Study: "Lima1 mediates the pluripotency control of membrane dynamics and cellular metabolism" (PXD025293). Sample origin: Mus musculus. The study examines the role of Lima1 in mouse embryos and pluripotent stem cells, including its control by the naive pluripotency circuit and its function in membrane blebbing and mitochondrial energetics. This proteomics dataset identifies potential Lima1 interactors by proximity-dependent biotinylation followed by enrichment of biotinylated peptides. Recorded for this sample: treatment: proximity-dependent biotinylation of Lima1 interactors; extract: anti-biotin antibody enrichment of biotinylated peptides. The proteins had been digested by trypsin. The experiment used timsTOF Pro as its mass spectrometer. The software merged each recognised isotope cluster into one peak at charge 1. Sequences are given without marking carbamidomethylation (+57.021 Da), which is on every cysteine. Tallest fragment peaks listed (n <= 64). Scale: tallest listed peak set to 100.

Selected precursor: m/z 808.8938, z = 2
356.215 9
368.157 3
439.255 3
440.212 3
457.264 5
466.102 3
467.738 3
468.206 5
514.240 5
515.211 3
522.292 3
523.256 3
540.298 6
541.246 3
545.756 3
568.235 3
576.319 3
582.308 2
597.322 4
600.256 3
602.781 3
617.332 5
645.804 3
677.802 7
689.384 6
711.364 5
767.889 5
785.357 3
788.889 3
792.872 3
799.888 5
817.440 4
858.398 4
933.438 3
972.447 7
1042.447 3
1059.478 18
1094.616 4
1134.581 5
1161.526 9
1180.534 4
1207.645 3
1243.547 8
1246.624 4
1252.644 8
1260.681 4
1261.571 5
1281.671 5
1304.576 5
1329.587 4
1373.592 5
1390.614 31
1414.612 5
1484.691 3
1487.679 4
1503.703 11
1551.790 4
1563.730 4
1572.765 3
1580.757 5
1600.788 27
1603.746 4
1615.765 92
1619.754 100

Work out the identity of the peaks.
- y5, 597.32
- y6, 711.36
- y7, 858.40
- y8, 972.45
- y9, 1059.48
- y11, 1261.57
- y12, 1390.61
- y13, 1503.70
- b3, 356.22
- b4, 457.26
- y9-NH3, 1042.45
- y11-H2O, 1243.55
- y12-NH3, 1373.59
- b4-H2O, 439.26
- b5-H2O, 540.30
- prec-H2O 2+, 799.89

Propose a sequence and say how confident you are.
LIETTSNM(+15.99)NSSYIK [99%]

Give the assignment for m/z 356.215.
m/z 356.215, ion b3, the first 3 residues (LIE), charge 1+.